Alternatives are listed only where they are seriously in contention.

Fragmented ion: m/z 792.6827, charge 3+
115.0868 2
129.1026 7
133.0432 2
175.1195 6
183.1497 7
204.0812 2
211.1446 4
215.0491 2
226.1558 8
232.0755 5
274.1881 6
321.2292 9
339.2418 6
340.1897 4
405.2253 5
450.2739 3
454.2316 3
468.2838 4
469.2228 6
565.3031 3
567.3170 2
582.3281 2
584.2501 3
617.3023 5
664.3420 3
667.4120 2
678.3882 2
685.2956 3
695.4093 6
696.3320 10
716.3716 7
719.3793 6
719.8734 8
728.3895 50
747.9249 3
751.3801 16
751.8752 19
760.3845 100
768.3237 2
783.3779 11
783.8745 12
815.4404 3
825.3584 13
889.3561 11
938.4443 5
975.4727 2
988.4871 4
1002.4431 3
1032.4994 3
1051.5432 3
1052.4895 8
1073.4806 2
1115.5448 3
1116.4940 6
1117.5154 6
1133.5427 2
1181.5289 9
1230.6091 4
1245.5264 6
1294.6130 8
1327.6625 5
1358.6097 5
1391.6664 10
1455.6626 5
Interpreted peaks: 175.1195 [y1], 274.1881 [y2], 617.3023 [y6], 716.3716 [y7], 815.4404 [y8], 975.4727 [y9], 1032.4994 [y10], 1133.5427 [y11], 232.0755 [b2], 204.0812 [a2], 133.0432 [Imm-C(cam)]
Leading candidate: AC(+57.02)PC(+57.02)PHTNSFATGC(+57.02)VVNGGDVR, probability 90%
Theoretical neutral mass: 2375.0205 Da
Mass error: +2.4 ppm
Source protein: Laminin subunit alpha-3 (LAMA3, Q16787)
Taxon: Homo sapiens
Residues whose order the peaks leave open: A1-C2, P3-A11, N17-D20

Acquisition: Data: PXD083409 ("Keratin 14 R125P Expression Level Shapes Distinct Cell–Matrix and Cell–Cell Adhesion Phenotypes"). Origin (species): Homo sapiens. Conditions of this sample: material: integrin adhesion complexes from keratinocytes; time: 72 h culture; extract: DTBP-crosslinked integrin adhesion complex isolation, in-gel trypsin digestion. The protein sample was treated with trypsin for digestion. The mass spectrometer was Q Exactive HF.